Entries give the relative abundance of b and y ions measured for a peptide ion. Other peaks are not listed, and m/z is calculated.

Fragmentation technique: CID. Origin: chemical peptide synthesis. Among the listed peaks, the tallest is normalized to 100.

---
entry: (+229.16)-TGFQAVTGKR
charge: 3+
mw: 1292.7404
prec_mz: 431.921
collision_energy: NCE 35
ions:
  175.119: 17  # y1
  231.145: 14  # y4++
  280.679: 15  # y5++
  303.214: 6  # y2
  316.198: 13  # y6++
  331.218: 8  # b1
  360.235: 35  # y3
  380.227: 12  # y7++
  388.239: 23  # b2
  461.283: 100  # y4
  482.272: 3  # y9++
  535.308: 41  # b3
  560.352: 45  # y5
  631.389: 37  # y6
  663.366: 24  # b4
  734.403: 36  # b5
  833.472: 3  # b6

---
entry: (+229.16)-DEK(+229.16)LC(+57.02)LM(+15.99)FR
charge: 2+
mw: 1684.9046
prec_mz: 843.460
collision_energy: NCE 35
ions:
  345.197: 7  # b1
  469.223: 1  # y3
  474.240: 4  # b2
  552.810: 2  # b5++
  582.307: 5  # y4
  606.843: 9  # y7++
  609.352: 2  # b6++
  671.365: 100  # y8++
  682.870: 3  # b7++
  742.337: 2  # y5
  756.404: 5  # b8++
  831.498: 4  # b3
  855.422: 2  # y6
  944.582: 4  # b4
  1104.612: 2  # b5
  1212.679: 3  # y7
  1217.696: 5  # b6
  1341.722: 10  # y8
  1511.800: 8  # b8

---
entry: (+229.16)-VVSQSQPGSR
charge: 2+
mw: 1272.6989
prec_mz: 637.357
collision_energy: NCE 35
ions:
  262.151: 1  # y2
  272.646: 1  # y5++
  319.172: 2  # y3
  329.239: 44  # b1
  380.191: 1  # y7++
  416.225: 37  # y4
  423.707: 3  # y8++
  428.307: 37  # b2
  473.241: 3  # y9++
  515.339: 17  # b3
  544.284: 15  # y5
  631.316: 8  # y6
  643.398: 12  # b4
  730.430: 18  # b5
  759.374: 11  # y7
  846.406: 60  # y8
  858.488: 80  # b6
  945.475: 100  # y9
  955.541: 2  # b7
  1012.562: 4  # b8
  1099.594: 24  # b9

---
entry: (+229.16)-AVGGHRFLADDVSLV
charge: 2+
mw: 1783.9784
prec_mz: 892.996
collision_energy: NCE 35
ions:
  301.207: 2  # b1
  400.276: 3  # b2
  457.297: 2  # b3
  514.319: 2  # b4
  534.319: 3  # b8++
  569.838: 5  # b9++
  627.351: 57  # b10++
  636.341: 2  # y11++
  651.378: 2  # b5
  684.865: 100  # b11++
  718.362: 1  # y7
  734.399: 23  # b12++
  777.915: 29  # b13++
  807.479: 3  # b6
  834.457: 34  # b14++
  954.547: 1  # b7
  1067.631: 2  # b8
  1134.615: 2  # y10
  1138.668: 1  # b9
  1253.695: 2  # b10
  1271.674: 1  # y11
  1328.696: 1  # y12
  1368.722: 2  # b11
  1385.717: 4  # y13
  1467.791: 1  # b12
  1484.786: 3  # y14

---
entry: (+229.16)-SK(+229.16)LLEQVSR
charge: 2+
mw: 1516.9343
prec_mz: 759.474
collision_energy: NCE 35
ions:
  262.151: 3  # y2
  361.219: 3  # y3
  422.748: 2  # y7++
  450.818: 8  # b4++
  489.278: 81  # y4
  515.339: 24  # b5++
  579.368: 100  # b6++
  601.377: 22  # y8++
  618.321: 17  # y5
  628.903: 56  # b7++
  672.419: 73  # b8++
  674.460: 33  # b2
  731.405: 54  # y6
  787.544: 24  # b3
  844.489: 22  # y7
  900.628: 29  # b4
  1029.671: 98  # b5
  1157.729: 24  # b6
  1201.747: 11  # y8
  1256.798: 16  # b7
  1343.830: 40  # b8

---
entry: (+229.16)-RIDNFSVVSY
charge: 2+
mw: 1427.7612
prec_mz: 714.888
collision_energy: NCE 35
ions:
  269.113: 8  # y2
  368.182: 1  # y3
  386.271: 2  # b1
  438.250: 3  # b5++
  467.250: 3  # y4
  481.766: 24  # b6++
  499.355: 3  # b2
  531.301: 62  # b7++
  580.835: 67  # b8++
  614.382: 33  # b3
  624.351: 100  # b9++
  701.350: 2  # y6
  728.425: 2  # b4
  815.393: 2  # y7
  875.494: 3  # b5
  962.526: 8  # b6
  1043.504: 2  # y9
  1061.594: 23  # b7
  1160.662: 18  # b8
  1247.695: 3  # b9

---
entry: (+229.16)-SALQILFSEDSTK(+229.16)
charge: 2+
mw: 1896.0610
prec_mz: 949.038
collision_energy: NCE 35
ions:
  317.202: 11  # b1
  376.276: 19  # y1
  388.239: 24  # b2
  477.323: 9  # y2
  501.323: 36  # b3
  564.355: 93  # y3
  629.382: 100  # b4
  679.382: 25  # y4
  698.880: 3  # y10++
  742.466: 85  # b5
  790.940: 5  # y12++
  808.425: 18  # y5
  855.550: 83  # b6
  895.457: 69  # y6
  1002.619: 40  # b7
  1042.525: 80  # y7
  1089.651: 13  # b8
  1155.609: 85  # y8
  1218.693: 9  # b9
  1268.694: 36  # y9
  1333.720: 61  # b10
  1396.752: 20  # y10
  1420.752: 6  # b11
  1509.836: 11  # y11
  1521.800: 4  # b12
  1580.873: 7  # y12

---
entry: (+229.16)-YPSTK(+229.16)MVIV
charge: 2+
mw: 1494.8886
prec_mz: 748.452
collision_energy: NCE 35
ions:
  231.170: 1  # y2
  393.234: 30  # b1
  518.316: 7  # b5++
  552.338: 3  # y8++
  577.318: 1  # b3
  583.836: 33  # b6++
  633.370: 100  # b7++
  678.366: 1  # b4
  689.912: 95  # b8++
  818.537: 2  # y5
  919.585: 1  # y6
  1006.617: 2  # y7
  1103.670: 52  # y8

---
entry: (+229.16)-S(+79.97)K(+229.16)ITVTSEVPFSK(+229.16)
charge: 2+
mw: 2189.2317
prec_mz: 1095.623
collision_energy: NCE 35
ions:
  376.276: 18  # y1
  397.169: 6  # b1
  463.308: 12  # y2
  562.313: 2  # y8++
  584.841: 1  # b6++
  610.376: 6  # y3
  611.848: 4  # y9++
  628.357: 2  # b7++
  692.878: 2  # b8++
  707.429: 100  # y4
  742.412: 6  # b9++
  754.426: 3  # b2
  790.939: 4  # b10++
  806.497: 30  # y5
  864.473: 3  # b11++
  867.510: 13  # b3
  897.542: 23  # y12++
  935.540: 10  # y6
  968.558: 18  # b4
  1022.572: 21  # y7
  1067.627: 15  # b5
  1123.620: 28  # y8
  1222.688: 14  # y9
  1255.706: 2  # b7
  1323.736: 18  # y10
  1384.749: 9  # b8
  1436.820: 9  # y11
  1483.817: 28  # b9
  1727.938: 3  # b11
  1794.078: 4  # y12
  1814.971: 3  # b12

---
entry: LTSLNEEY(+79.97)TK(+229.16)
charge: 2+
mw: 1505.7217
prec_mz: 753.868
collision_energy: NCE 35
ions:
  302.171: 3  # b3
  376.276: 77  # y1
  415.255: 8  # b4
  477.323: 86  # y2
  489.723: 9  # y5++
  529.298: 22  # b5
  546.744: 48  # y6++
  603.286: 41  # y7++
  646.802: 58  # y8++
  658.341: 27  # b6
  697.326: 28  # y9++
  720.353: 100  # y3
  787.383: 12  # b7
  849.396: 44  # y4
  978.438: 12  # y5
  1030.413: 12  # b8
  1092.481: 75  # y6
  1131.461: 13  # b9
  1205.565: 5  # y7
  1292.597: 8  # y8

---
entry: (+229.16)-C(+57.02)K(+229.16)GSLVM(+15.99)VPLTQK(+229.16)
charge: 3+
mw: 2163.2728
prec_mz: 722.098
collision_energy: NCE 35
ions:
  376.276: 6  # y1
  408.263: 15  # y5++
  446.260: 2  # b4++
  457.797: 6  # y6++
  502.802: 12  # b5++
  504.334: 10  # y2
  552.336: 21  # b6++
  605.382: 13  # y3
  625.854: 46  # b7++
  675.388: 100  # b8++
  780.456: 8  # b10++
  815.519: 71  # y5
  830.980: 6  # b11++
  895.009: 4  # b12++
  914.587: 6  # y6
  1004.596: 12  # b5
  1061.623: 4  # y7
  1103.665: 4  # b6
  1349.769: 6  # b8

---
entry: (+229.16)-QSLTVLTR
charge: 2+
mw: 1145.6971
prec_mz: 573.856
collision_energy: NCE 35
ions:
  175.119: 45  # y1
  276.167: 5  # y2
  358.229: 33  # b1
  389.251: 8  # y3
  445.261: 17  # b2
  488.319: 8  # y4
  558.345: 22  # b3
  589.367: 14  # y5
  659.393: 46  # b4
  702.451: 18  # y6
  758.461: 100  # b5
  789.483: 75  # y7
  871.545: 58  # b6
  972.593: 84  # b7

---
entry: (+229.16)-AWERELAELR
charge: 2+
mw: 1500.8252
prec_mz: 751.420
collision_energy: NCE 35
ions:
  288.203: 55  # y2
  301.207: 4  # b1
  417.246: 2  # y3
  443.759: 2  # y7++
  451.240: 2  # b5++
  487.287: 15  # b2
  488.283: 4  # y4
  507.782: 3  # b6++
  508.280: 2  # y8++
  543.301: 2  # b7++
  601.367: 18  # y5
  607.822: 13  # b8++
  616.329: 28  # b3
  664.364: 24  # b9++
  730.409: 43  # y6
  772.430: 7  # b4
  886.510: 14  # y7
  901.473: 10  # b5
  1014.557: 3  # b6
  1015.553: 4  # y8
  1085.594: 10  # b7
  1201.632: 1  # y9
  1214.637: 100  # b8
  1327.721: 20  # b9